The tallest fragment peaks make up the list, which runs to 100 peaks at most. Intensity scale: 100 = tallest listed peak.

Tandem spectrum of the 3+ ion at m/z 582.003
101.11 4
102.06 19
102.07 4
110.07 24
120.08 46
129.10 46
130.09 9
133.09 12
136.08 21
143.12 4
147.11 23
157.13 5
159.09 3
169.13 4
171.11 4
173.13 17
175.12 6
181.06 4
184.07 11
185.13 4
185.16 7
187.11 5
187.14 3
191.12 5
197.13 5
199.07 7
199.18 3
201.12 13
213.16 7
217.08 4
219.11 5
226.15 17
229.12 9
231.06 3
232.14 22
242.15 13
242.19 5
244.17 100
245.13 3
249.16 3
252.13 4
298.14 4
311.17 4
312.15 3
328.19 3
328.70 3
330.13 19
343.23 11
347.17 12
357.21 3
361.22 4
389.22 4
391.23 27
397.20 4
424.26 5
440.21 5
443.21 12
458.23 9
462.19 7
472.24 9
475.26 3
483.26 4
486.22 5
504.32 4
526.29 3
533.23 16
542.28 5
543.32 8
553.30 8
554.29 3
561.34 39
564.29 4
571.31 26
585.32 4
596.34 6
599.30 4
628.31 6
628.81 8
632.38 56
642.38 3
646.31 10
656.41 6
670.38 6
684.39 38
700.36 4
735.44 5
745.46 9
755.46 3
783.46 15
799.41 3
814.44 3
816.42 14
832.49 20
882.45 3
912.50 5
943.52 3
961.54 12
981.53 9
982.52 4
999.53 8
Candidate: LKDDVLVESIAGLFPK
Posterior probability: 0.99
Monoisotopic mass: 1742.9818 Da
Share of listed intensity explained: 68%
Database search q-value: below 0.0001
Source protein: Pre-mRNA-splicing factor CWC22 homolog (ncm, Q9VJ87)
Location: 859-874
Measured neutral mass: 1742.987 Da
Order taken from the database: L1-K2
Assigned peaks: y2 = 244.17; y6 = 632.38; imm F = 120.08; y1-H2O = 129.10; y5 = 561.34; b6 = 684.39; y3 = 391.23; b5 = 571.31; y1 = 147.11; y8 = 832.49; imm E = 102.06; internal-DDV = 330.13; internal-SI-CO = 173.13; y2-H2O = 226.15; b7 = 783.46; internal-IAG = 242.15; internal-SI = 201.12; y9 = 961.54; internal-DDVL = 443.21; y1-NH3 = 130.09; b9-H2O = 981.53; internal-VE = 229.12; y7 = 745.46; internal-KDDV = 458.23; b4 = 472.24; b9 = 999.53; a5 = 543.32; b5-H2O = 553.30; internal-ES-H2O = 199.07; internal-VL-CO = 185.16; internal-VL = 213.16; b8 = 912.50; b2 = 242.19; internal-IA-CO = 157.13; b9-NH3 = 982.52; internal-IA = 185.13; internal-GL-CO = 143.12; internal-GL = 171.11; internal-AGLF = 389.22; imm K = 101.11; internal-ES = 217.08; y4 = 504.32; b3 = 357.21; internal-FP = 245.13; y9-H2O = 943.52; a7 = 755.46; internal-DVL = 328.19; internal-DD = 231.06

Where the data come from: The sample is from Drosophila melanogaster. Digested with trypsin. Acquisition details: instrument Q Exactive, fragmentation HCD.